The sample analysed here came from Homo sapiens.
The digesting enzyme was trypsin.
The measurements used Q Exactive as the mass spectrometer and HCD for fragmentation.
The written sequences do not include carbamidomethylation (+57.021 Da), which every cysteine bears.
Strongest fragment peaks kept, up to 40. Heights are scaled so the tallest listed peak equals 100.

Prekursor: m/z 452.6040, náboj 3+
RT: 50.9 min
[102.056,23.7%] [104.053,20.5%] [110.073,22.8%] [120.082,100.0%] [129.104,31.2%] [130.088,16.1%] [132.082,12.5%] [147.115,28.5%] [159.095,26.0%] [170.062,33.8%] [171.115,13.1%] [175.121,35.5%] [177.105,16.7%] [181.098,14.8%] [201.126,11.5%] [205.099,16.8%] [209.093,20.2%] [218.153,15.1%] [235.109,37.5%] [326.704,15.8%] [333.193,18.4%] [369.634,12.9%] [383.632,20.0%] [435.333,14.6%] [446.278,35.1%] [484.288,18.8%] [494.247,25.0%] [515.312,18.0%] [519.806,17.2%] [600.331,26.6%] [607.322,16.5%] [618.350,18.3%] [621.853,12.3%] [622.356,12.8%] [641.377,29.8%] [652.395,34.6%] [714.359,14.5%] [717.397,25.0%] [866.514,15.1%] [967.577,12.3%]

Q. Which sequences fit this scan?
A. IGFATTIHQIVR
Match confidence: very high
Close rivals: none found

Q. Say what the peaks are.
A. 110.07 (imm H), 120.08 (imm F), 171.12 (b2), 175.12 (y1), 326.70 (y5 2+), 484.29 (y8 2+), 519.81 (y9 2+), 621.85 (y11 2+), 622.36 (y11 2+ M+1), 652.40 (y5), 866.51 (y7), 967.58 (y8)

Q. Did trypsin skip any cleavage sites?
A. There are none.

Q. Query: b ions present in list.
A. b2.